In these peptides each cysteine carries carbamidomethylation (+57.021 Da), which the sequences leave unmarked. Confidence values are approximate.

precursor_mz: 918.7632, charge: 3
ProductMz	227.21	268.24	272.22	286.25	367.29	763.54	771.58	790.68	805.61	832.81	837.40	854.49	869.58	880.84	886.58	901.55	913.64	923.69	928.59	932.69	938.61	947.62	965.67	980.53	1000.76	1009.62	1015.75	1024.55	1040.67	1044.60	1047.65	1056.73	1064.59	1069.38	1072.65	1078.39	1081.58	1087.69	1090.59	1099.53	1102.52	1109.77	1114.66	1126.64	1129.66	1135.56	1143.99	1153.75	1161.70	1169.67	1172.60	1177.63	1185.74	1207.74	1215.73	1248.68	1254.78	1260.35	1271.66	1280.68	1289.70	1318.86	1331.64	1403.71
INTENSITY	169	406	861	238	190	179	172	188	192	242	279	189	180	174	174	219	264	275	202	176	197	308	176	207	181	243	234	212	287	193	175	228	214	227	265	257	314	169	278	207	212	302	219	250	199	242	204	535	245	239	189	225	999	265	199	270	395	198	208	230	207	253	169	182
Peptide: ALTVPELTQQMFDAKNMM[Oxidation]AACDPR, low or ALTVPELTQQMFDAKNM[Oxidation]MAACDPR, very low
Precursor neutral mass: 2753.268 Da
Assigned peaks (top candidate):
y20^2	1185.74
y2	272.22
b3-H2O	268.24
y9 or b10	1081.58
y14^2 or b15^2	837.40
y18^2	1072.65
b3	286.25
y11	1280.68
b19^2	1069.38
y15^2	901.55
b10-NH3 or y9-NH3	1064.59
b18-H2O^2	1024.55
b4-H2O	367.29
y16^2	965.67

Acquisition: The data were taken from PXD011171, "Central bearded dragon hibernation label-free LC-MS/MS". The biological material was derived from Pogona vitticeps. The study profiles transcriptome and proteome changes across the hibernation season in a reptile, the central bearded dragon. Brain, heart and skeletal muscle were taken from three male animals per time point; proteomics compared late hibernation with 2 months post-arousal using label-free quantification. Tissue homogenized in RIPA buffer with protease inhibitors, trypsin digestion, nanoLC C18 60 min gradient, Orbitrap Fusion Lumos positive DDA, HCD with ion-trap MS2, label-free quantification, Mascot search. Enzyme used for proteolysis: trypsin. Run on Orbitrap Fusion Lumos. The fragment scans are low resolution (about ±0.5 m/z).